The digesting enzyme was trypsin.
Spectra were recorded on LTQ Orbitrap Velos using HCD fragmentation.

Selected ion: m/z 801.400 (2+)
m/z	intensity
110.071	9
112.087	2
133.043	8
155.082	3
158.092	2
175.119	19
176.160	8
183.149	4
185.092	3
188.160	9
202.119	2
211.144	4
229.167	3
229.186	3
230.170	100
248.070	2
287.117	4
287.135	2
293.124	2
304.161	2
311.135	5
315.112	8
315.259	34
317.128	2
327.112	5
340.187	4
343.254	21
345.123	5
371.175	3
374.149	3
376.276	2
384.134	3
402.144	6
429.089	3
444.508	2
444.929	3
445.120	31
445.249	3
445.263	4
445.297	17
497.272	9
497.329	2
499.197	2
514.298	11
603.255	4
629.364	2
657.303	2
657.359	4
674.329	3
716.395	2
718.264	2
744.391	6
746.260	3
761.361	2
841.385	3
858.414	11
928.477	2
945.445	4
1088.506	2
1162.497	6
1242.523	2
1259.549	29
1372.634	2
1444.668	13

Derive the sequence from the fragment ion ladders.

The 2+ precursor ion, m/z 801.400, has neutral mass 1600.785 Da.

y ladder as read from the C-terminus, with water plus a proton (19.018) as the base:
y1 175.119: +156.101 = R
y2 304.161: +129.042 = E
y4 514.298: +210.137 = a gap that fits L/I + P (order open)
y5 674.329: +160.031 = C(+57.02)
y6 761.361: +87.032 = S
y7 858.414: +97.053 = P
y8 945.445: +87.031 = S
y10 1162.497: +217.052 = a gap that fits C(+57.02) + G (order open)
y11 1259.549: +97.052 = P
Gap from the last y ion to MH+: 342.24 = L/I with the terminal +229.16

Beginning at a proton (1.007), read the b ions from the N-terminus:
b1 343.254: +342.247 = L/I with the terminal +229.16
b3 497.329: +154.075 = a gap that fits G + P (order open)
b4 657.359: +160.030 = C(+57.02)
b5 744.391: +87.032 = S
b7 928.477: +184.086 = a gap that fits P + S (order open)
b8 1088.506: +160.029 = C(+57.02)

Given the precursor mass, the b ion at 497.329 and the y ion at 1162.497 break bonds that are 57.03 apart: G

Combined: (tmt)-LPGC(cam)SPSC(cam)[210.137]ER. These steps give only the mass of each gap. I and L are not distinguished.

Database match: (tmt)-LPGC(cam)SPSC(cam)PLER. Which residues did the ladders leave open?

Gap 210.137 -> PL (210.137)
The peptide's calculated mass is 1600.790 Da.

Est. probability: 99%
Fragment annotation:
230.170: tag ion
315.259: a1
1259.549: y11
343.254: b1
175.119: y1
514.298: y4
858.414: y7
497.272: y4-NH3
133.043: imm(C(cam))
315.112: internal PGC(cam)
402.144: internal PGC(cam)S
744.391: b5
1162.497: y10
327.112: internal C(cam)SP-H2O
345.123: internal C(cam)SP
657.359: b4
945.445: y8
340.187: internal PLE
371.175: internal C(cam)PL
841.385: y7-NH3
674.329: y5
928.477: b7
287.135: y2-NH3
1242.523: y11-NH3
304.161: y2
158.092: y1-NH3
1088.506: b8
761.361: y6
657.303: y5-NH3
716.395: a5
629.364: a4
112.087: imm(R-NH3)
499.197: internal PGC(cam)SP
497.329: b3